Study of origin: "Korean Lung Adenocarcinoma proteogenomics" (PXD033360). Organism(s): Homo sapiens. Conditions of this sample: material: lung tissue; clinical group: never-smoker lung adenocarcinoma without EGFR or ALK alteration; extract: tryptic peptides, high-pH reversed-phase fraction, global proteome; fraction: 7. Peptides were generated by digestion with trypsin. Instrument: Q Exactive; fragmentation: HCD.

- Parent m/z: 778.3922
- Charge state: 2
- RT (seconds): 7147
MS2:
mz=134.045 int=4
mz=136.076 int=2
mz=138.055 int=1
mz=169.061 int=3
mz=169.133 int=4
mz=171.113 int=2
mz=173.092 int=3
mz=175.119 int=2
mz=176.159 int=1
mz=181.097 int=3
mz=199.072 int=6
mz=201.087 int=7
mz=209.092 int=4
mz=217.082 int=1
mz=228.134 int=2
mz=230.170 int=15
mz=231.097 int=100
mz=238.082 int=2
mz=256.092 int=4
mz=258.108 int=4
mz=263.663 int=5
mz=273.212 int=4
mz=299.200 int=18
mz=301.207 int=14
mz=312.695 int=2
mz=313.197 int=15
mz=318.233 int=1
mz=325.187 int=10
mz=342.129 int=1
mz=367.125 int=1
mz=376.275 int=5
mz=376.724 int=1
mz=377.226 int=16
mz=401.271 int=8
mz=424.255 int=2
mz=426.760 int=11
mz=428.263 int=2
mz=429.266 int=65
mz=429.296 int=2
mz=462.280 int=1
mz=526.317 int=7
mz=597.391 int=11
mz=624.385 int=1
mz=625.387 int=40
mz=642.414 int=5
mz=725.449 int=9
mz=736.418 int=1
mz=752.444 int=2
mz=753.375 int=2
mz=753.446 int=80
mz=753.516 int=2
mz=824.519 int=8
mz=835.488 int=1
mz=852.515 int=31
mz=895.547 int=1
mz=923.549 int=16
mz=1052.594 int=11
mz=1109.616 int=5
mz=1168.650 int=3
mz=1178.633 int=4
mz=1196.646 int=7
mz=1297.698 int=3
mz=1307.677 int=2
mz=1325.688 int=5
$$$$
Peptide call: [TMT6plex]-AQPVQVAEGSEPD (prob. 0.99)
Mods: a TMT 6/10/11-plex tag on the N-terminus
Precursor error: -1.9 ppm
Explained intensity: 80%
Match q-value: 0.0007
Stretches of unproven order: none
Fragment ions:
mz,ion
134.045,y1
171.113,int(VA)
173.092,int(AE-CO)
199.072,int(SE-H2O)
201.087,int(AE)
217.082,int(SE)
228.134,int(VQ)
230.170,tag ion
231.097,y2
258.108,int(AEG)
273.212,a1
301.207,b1
325.187,int(QPV)
342.129,y3-H2O
401.271,a2
424.255,int(PVQV)
429.266,b2
526.317,b3
597.391,a4
625.387,b4
725.449,a5
736.418,b5-NH3
753.446,b5
824.519,a6
835.488,b6-NH3
852.515,b6
923.549,b7
1052.594,b8
1109.616,b9
1168.650,a10
1178.633,b10-H2O
1196.646,b10
1297.698,a11
1307.677,b11-H2O
1325.688,b11